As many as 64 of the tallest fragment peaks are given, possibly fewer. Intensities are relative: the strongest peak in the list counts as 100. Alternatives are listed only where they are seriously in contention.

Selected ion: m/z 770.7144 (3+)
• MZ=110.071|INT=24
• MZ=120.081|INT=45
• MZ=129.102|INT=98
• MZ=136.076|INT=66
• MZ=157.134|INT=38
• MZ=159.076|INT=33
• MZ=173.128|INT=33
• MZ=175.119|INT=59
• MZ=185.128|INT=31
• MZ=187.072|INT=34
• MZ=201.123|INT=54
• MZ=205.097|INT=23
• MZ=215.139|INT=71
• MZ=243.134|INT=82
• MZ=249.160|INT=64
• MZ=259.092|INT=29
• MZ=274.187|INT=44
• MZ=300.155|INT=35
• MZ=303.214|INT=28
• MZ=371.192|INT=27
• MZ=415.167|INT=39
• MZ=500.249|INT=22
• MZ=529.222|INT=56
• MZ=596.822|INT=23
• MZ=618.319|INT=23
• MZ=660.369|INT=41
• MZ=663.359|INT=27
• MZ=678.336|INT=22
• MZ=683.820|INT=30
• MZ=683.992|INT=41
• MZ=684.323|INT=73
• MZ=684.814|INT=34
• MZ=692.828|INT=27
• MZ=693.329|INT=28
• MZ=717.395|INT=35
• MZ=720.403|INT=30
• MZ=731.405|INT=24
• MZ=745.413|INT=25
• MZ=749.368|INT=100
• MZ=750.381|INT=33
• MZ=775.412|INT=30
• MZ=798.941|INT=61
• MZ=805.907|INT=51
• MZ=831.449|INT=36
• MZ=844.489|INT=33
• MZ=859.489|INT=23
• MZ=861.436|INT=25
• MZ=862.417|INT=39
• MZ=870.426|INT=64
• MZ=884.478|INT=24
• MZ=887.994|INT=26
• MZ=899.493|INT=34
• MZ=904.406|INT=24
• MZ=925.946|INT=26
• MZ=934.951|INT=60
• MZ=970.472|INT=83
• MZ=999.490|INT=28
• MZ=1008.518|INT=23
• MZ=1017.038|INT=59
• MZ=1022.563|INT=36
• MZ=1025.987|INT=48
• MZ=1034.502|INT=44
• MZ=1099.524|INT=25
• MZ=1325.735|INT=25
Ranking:
* LEQAEEIIQQEHSDKEEVR (very high)
Mods: none
Chemical formula: C96H156N28O38
Calculated monoisotopic mass: 2309.1135 Da
Error: +3.4 ppm
Taxon: Homo sapiens
Observed mass: 2309.121 Da
Peak identities: 110.071 (Imm-H), 175.119 (y1), 215.139 (a2), 243.134 (b2), 259.092 (int. EE), 274.187 (y2), 371.192 (b3), 500.249 (y8(2+)), 660.369 (y5), 683.820 (y11-H2O(2+)), 692.828 (y11(2+)), 693.329 (y11(2+) iso1), 749.368 (y12(2+)), 805.907 (y13(2+)), 861.436 (y14-H2O(2+)), 862.417 (y7), 870.426 (y14(2+)), 925.946 (y15-H2O(2+)), 934.951 (y15(2+)), 970.472 (y16(2+)), 999.490 (y8), 1025.987 (y17-NH3(2+)), 1034.502 (y17(2+))

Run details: Sample species: Homo sapiens. The fragmentation method was HCD.